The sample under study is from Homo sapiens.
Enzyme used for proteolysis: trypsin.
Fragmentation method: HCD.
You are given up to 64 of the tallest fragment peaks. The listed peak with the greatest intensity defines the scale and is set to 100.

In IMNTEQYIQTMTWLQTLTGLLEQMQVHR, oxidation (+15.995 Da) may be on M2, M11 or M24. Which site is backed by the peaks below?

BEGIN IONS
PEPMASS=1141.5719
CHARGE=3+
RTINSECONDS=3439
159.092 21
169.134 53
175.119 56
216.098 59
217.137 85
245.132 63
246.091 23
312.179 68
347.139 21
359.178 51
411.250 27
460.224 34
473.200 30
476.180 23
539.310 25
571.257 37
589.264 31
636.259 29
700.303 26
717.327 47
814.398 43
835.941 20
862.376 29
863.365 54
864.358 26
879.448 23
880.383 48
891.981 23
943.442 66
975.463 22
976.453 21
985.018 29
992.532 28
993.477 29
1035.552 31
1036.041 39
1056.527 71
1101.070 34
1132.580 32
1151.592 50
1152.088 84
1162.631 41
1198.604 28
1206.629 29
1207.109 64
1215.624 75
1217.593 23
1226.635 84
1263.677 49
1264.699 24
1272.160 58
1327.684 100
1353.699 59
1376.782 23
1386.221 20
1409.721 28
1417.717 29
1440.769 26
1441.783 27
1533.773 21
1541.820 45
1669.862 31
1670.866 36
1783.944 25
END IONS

The modification sits at M24, so the peptide is IMNTEQYIQTMTWLQTLTGLLEQM[+15.9949]QVHR. The fragment evidence, y8 at 1056.527, y10 at 1226.635 and y11 at 1327.684, agrees with M24 but not with M11. The observation of y20++ at 1215.624, y10 at 1226.635 and y11 at 1327.684 is consistent with M24 and inconsistent with M2.

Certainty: 99%
Explained peaks: 159.092 [immonium W], 175.119 [y1], 216.098 [int. NT], 217.137 [a2], 245.132 [b2], 246.091 [int. MN], 312.179 [y2], 347.139 [int. MNT], 359.178 [b3], 411.250 [y3], 460.224 [b4], 473.200 [int. NTEQ], 476.180 [int. MNTE], 539.310 [y4], 571.257 [b5-H2O], 589.264 [b5], 700.303 [b6-NH3], 717.327 [b6], 814.398 [y6], 862.376 [b7-H2O], 863.365 [b7-NH3], 879.448 [y7-CH4SO], 880.383 [b7], 891.981 [y15++], 943.442 [y7], 975.463 [b8-H2O], 976.453 [b8-NH3], 985.018 [y16++], 992.532 [y8-CH4SO], 993.477 [b8], 1035.552 [y17++], 1056.527 [y8], 1101.070 [y18++], 1151.592 [y19++], 1152.088 [y19++ isotope], 1162.631 [y10-CH4SO], 1206.629 [y20-H2O++], 1207.109 [y20-NH3++], 1215.624 [y20++], 1226.635 [y10], 1263.677 [y11-CH4SO], 1272.160 [y21++], 1327.684 [y11], 1353.699 [y22++], 1417.717 [y23++], 1440.769 [y12], 1441.783 [y12 isotope], 1541.820 [y13], 1669.862 [y14], 1670.866 [y14 isotope]